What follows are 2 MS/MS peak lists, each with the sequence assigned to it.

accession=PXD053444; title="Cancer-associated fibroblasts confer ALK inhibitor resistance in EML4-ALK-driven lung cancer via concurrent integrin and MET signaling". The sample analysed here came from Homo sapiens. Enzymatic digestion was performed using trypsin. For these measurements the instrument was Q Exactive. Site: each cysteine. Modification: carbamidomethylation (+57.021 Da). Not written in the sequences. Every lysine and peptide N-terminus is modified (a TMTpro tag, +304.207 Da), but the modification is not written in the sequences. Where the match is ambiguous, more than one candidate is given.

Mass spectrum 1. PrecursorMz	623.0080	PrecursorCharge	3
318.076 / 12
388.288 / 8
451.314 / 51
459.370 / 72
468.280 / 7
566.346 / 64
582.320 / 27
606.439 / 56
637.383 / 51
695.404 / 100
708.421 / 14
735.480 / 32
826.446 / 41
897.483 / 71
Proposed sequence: YNIMAFNAADK via the M+1 peak
Certainty: confident, 99%
Modified residues: only the fixed ones; Calculated monoisotopic mass: 1865.0003 Da; Bonds covered: 8 of 10; Order taken from the database: F6-N7, D10-K11
Fragment annotation: y(2) at 566.35, y(3) at 637.38, y(4) at 708.42, b(1) at 468.28, b(2) at 582.32, b(3) at 695.40, b(4) at 826.45, b(5) at 897.48

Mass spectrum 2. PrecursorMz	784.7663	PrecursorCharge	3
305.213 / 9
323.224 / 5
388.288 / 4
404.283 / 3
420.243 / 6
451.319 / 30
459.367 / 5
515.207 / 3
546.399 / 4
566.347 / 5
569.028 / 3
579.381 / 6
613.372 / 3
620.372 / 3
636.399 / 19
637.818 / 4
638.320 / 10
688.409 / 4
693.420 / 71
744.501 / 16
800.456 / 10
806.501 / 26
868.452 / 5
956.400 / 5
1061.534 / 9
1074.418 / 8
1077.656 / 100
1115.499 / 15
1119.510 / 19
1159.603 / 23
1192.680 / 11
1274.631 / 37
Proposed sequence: DRSSFYVN(+0.98)GLTLGGQK via the M+1 peak
Certainty: probable, 90%
Modified residues: deamidation on N8; Calculated monoisotopic mass: 2350.2778 Da; Bonds covered: 8 of 15; Order taken from the database: R2-V7, G9-T11
Fragment annotation: y(1) at 451.32, y(2) at 579.38, y(3) at 636.40, y(4) at 693.42, y(5) at 806.50, y(8) at 1077.66, y(9) at 1192.68, b(1) at 420.24, b(7) at 1159.60, b(8) at 1274.63, b(8)++ at 637.82, whole tag at 305.21, b(8)++ isotope at 638.32